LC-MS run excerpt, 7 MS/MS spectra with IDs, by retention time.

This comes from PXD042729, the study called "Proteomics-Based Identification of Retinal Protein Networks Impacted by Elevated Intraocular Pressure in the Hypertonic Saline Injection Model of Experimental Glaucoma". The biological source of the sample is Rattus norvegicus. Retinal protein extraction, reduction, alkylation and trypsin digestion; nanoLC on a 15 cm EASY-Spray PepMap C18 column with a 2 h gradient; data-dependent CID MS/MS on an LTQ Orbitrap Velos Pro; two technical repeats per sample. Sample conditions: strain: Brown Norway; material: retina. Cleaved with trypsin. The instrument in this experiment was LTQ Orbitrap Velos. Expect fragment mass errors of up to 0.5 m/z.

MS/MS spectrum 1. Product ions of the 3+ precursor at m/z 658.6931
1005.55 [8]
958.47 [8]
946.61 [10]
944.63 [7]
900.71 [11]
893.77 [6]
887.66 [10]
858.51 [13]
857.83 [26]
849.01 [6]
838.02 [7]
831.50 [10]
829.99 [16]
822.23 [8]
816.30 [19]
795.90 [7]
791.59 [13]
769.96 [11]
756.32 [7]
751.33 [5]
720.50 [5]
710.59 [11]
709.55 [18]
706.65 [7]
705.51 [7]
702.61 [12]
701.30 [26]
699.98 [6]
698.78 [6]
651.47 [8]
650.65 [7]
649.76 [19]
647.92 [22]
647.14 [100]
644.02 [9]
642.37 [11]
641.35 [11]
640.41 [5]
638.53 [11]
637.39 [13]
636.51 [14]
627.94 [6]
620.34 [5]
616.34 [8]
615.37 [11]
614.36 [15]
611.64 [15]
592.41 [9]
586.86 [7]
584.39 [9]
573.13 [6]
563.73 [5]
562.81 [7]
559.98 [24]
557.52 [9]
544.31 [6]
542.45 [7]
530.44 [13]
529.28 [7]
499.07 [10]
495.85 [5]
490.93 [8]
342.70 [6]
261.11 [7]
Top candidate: FLGKKEPVSTGESGPVSVR (90%)
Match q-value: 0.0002
Precursor neutral mass: 1973.057 Da
Order not shown by the fragments: F1-L2, G3-E6, P7-T10, G11-E12, P15-V18
Peaks accounted for: 614.36 = y(6) | 701.30 = y(7) | 636.51 = y(13)^2+ | 857.83 = y(17)^2+ | 261.11 = b(2) | 544.31 = b(10)^2+ | 709.55 = b(14)^2+ | 900.71 = b(18)^2+

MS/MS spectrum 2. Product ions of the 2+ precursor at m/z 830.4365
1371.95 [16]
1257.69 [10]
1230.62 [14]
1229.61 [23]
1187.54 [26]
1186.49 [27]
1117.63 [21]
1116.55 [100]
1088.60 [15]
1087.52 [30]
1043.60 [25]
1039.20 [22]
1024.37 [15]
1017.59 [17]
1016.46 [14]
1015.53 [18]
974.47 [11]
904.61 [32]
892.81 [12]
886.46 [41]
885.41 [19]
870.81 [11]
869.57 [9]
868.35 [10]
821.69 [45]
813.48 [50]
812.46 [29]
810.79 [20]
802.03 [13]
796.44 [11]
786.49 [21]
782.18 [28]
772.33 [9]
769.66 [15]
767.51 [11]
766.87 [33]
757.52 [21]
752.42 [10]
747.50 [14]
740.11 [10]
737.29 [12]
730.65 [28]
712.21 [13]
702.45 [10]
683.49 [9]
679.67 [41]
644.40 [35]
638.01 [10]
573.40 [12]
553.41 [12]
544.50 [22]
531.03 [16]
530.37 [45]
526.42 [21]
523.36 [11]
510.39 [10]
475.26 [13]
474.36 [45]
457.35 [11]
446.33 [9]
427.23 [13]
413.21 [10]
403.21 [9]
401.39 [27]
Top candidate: SNTKLTEELAVANNR (99%)
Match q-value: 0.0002
Precursor neutral mass: 1658.858 Da
Order not shown by the fragments: S1-T3, N13-R15
Peaks accounted for: 403.21 = y(3) | 474.36 = y(4) | 573.40 = y(5) | 644.40 = y(6) | 757.52 = y(7) | 886.46 = y(8) | 1015.53 = y(9) | 1116.55 = y(10) | 1229.61 = y(11) | 679.67 = y(12)^2+ | 1087.52 = b(10) | 1186.49 = b(11) | 1257.69 = b(12) | 413.21 = b(4)-18 | 526.42 = b(5)-18 | 885.41 = b(8)-18 | 544.50 = b(5) or b(10)^2+ | 821.69 = precursor-18^2+ | 475.26 = y(4) isotope | 1088.60 = b(10) isotope | 1117.63 = y(10) isotope | 1230.62 = y(11) isotope

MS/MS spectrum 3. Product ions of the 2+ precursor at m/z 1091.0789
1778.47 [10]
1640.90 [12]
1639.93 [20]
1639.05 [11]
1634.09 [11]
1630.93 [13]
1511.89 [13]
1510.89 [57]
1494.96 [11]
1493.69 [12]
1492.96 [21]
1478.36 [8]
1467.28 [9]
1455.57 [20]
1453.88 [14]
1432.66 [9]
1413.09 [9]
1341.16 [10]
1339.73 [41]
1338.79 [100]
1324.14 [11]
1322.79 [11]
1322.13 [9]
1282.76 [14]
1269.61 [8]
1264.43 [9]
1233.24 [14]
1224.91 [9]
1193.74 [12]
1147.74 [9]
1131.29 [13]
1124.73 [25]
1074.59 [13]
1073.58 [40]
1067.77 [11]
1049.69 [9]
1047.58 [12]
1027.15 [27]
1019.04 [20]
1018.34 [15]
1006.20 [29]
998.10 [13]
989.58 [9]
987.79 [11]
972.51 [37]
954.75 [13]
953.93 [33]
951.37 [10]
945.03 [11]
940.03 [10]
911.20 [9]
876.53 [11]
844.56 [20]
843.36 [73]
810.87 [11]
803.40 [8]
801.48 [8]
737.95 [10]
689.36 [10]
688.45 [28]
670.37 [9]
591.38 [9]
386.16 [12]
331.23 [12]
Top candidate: AVC[+57.0215]VLKGDGPVQGVIHFEQK (99%)
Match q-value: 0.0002
Precursor neutral mass: 2180.143 Da
Order not shown by the fragments: A1-V2, G9-V14, F17-E18
Peaks accounted for: 688.45 = y(5) | 801.48 = y(6) | 1338.79 = y(12) | 1453.88 = y(13) | 1510.89 = y(14) | 1639.05 = y(15) | 876.53 = y(16)^2+ | 1006.20 = y(18)^2+ | 331.23 = b(3) | 843.36 = b(8) | 1630.93 = b(16) | 953.93 = b(18)^2+ | 1018.34 = b(19)^2+ | 670.37 = y(5)-18 | 689.36 = y(5) isotope | 844.56 = b(8) isotope | 1339.73 = y(12) isotope | 1511.89 = y(14) isotope

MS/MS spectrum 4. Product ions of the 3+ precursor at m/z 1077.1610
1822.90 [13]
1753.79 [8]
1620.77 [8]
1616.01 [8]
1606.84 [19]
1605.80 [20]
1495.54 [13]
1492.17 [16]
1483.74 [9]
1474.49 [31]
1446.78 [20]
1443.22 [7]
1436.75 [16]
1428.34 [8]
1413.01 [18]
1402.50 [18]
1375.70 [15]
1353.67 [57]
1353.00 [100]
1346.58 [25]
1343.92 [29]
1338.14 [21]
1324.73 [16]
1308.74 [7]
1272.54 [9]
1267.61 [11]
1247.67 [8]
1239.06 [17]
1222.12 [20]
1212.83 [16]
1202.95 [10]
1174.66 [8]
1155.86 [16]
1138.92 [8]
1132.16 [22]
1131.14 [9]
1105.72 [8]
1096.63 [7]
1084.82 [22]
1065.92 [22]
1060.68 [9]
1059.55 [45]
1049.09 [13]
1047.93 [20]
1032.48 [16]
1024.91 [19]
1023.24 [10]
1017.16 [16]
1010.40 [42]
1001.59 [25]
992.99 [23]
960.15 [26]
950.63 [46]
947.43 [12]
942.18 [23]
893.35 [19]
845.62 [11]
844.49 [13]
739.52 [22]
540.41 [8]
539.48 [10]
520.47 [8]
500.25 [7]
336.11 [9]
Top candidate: KIANVPNTEEDEHFC[+57.0215]DFVDSLTEYQTK (99%)
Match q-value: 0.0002
Precursor neutral mass: 3228.461 Da
Order not shown by the fragments: K1-N4, P6-E9, E12-H13, F17-D19, L21-E23, Y24-K27
Peaks accounted for: 539.48 = y(4) | 1605.80 = y(13) | 1010.40 = y(16)^2+ | 1132.16 = y(18)^2+ | 1353.00 = y(22)^2+ | 1402.50 = y(23)^2+ | 1096.63 = b(10) | 739.52 = b(13)^2+ | 893.35 = b(15)^2+ | 950.63 = b(16)^2+ | 1131.14 = b(19)^2+ | 1174.66 = b(20)^2+ | 1346.58 = b(23)^2+ | 1222.12 = b(21)-18^2+ | 1272.54 = b(22)-18^2+ | 1606.84 = y(13) isotope

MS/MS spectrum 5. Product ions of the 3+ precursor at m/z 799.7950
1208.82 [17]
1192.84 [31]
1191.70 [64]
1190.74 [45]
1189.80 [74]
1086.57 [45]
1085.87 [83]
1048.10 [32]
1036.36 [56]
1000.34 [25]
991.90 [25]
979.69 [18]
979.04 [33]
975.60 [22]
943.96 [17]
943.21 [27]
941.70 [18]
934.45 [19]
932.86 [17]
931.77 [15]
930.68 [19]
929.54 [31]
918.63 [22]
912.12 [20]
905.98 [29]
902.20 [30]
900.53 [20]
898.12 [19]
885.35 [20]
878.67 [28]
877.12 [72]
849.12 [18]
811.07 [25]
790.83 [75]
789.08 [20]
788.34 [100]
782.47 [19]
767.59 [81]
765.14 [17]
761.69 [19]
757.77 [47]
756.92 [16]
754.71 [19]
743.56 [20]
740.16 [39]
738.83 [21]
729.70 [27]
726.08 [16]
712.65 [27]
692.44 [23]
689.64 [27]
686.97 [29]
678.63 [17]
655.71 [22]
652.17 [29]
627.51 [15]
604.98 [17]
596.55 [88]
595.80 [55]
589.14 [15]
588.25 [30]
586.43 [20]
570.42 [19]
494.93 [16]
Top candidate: QVVNFGPGPAKLPYSVLLEIQK (90%)
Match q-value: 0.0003
Precursor neutral mass: 2396.363 Da
Order not shown by the fragments: Q1-V2, P7-K11, P13-Y14, S15-V16, L17-K22
Peaks accounted for: 743.56 = y(6) | 929.54 = y(8) | 1189.80 = y(10) | 652.17 = y(11)^2+ | 877.12 = y(16)^2+ | 979.04 = y(18)^2+ | 1036.36 = y(19)^2+ | 1085.87 = y(20)^2+ | 588.25 = b(5) | 1208.82 = b(12) | 604.98 = b(12)^2+ | 589.14 = b(5) isotope | 930.68 = y(8) isotope | 1190.74 = y(10) isotope

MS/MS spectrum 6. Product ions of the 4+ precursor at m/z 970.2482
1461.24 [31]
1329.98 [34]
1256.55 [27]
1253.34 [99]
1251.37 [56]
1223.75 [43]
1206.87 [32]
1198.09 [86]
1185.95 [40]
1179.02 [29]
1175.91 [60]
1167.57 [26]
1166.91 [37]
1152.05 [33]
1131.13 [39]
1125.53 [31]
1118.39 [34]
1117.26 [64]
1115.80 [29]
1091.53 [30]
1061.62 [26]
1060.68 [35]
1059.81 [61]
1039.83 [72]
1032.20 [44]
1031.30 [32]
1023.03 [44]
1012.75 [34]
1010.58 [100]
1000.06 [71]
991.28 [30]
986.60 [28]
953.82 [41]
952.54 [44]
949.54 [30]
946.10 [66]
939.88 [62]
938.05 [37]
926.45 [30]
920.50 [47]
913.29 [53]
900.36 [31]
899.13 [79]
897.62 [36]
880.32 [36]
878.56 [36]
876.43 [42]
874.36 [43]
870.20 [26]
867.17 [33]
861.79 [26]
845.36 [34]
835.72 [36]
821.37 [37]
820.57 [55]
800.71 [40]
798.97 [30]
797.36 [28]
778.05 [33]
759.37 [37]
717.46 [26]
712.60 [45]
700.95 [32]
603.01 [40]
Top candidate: GAMSTEQIKKTEEIVNGMIEAAKPVYTLDC[+57.0215]PLAAAK (90%)
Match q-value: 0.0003
Precursor neutral mass: 3876.964 Da
Order not shown by the fragments: G1-T11, I14-V15, N16-I19, E20-A21, A22-Y26, T27-K36
Peaks accounted for: 1059.81 = y(10) | 1117.26 = y(21)^2+ | 1175.91 = b(11) | 717.46 = b(13)^2+ | 1031.30 = b(19)^2+ | 1131.13 = b(21)^2+ | 712.60 = y(7)-18 | 1166.91 = y(22)^2+ or b(22)^2+ | 1060.68 = y(10) isotope

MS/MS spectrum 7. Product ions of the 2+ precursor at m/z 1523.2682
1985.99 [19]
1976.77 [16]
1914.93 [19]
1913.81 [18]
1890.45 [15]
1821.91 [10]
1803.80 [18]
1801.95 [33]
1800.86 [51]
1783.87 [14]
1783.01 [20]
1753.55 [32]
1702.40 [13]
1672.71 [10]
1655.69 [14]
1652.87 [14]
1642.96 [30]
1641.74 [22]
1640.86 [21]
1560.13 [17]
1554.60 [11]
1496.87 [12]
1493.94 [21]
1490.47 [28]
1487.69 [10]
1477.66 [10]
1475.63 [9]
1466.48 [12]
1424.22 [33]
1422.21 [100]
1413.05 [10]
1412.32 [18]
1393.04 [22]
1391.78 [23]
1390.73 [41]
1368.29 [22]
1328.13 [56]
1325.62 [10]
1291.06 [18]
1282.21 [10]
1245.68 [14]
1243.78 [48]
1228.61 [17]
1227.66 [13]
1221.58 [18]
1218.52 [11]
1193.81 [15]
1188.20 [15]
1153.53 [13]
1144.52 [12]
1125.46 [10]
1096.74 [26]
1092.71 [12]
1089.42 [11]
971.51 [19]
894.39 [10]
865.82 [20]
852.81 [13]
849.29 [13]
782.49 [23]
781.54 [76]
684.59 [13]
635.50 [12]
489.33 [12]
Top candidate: FNIGGPTSSISALC[+57.0215]SYFFDEAPPVLLDK (90%)
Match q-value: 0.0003
Precursor neutral mass: 3044.522 Da
Order not shown by the fragments: F1-G5, P6-L13, S15-Y16, D19-A21, P23-K28
Peaks accounted for: 684.59 = y(6) | 781.54 = y(7) | 1096.74 = y(10) | 1243.78 = y(11) | 1390.73 = y(12) | 1640.86 = y(14) | 1800.86 = y(15) | 489.33 = b(5) | 1245.68 = b(13) | 1655.69 = b(16) | 1227.66 = b(13)-18 | 1228.61 = b(13)-17 | 1475.63 = b(15)-17 | 782.49 = y(7) isotope | 1391.78 = y(12) isotope | 1641.74 = y(14) isotope | 1801.95 = y(15) isotope